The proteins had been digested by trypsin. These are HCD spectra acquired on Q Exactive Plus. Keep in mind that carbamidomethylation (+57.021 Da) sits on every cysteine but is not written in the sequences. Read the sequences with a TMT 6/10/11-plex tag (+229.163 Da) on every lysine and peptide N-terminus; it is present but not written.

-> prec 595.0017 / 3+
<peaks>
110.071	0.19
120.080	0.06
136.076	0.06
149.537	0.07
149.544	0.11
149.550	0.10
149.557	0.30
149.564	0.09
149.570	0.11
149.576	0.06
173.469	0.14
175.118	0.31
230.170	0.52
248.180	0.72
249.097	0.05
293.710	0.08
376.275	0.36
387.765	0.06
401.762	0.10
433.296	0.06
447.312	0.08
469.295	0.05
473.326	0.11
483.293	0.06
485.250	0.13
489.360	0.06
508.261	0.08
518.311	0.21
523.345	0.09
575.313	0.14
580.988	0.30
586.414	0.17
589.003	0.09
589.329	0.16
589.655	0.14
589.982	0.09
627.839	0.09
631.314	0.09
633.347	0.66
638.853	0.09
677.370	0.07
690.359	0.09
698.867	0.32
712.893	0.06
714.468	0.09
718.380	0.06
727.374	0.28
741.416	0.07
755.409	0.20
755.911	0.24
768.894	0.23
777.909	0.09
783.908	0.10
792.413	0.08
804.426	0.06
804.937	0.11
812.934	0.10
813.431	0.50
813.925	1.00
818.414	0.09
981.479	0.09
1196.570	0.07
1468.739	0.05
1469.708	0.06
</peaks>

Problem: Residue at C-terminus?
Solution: Residue: arginine (R).

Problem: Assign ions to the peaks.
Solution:
ion	m/z
tag ion	230.170
b8++	698.867
y1	175.118
b9++ isotope	755.911
y4	518.311
b9++	755.409
prec-NH3+++	589.329
b10++	804.937
b3++	401.762
prec-H2O+++	589.003
y7	818.414
y8	981.479
y6	690.359
y10	1196.570
imm Y	136.076
b4++	483.293

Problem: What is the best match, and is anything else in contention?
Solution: KSQYQGDMLVR
Conf.: confident, 99%
Also possible: none

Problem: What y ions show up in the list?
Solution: y1, y4, y6, y7, y8 and y10.

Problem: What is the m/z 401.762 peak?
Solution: m/z 401.762 is labelled b3++, which refers to the first 3 residues (KSQ), charge 2+.

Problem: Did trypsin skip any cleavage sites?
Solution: The enzyme failed to cut after K1, giving a count of 1.

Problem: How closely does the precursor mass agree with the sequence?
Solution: The theoretical value, m/z 595.0027, yields a relative error of -1.7 ppm.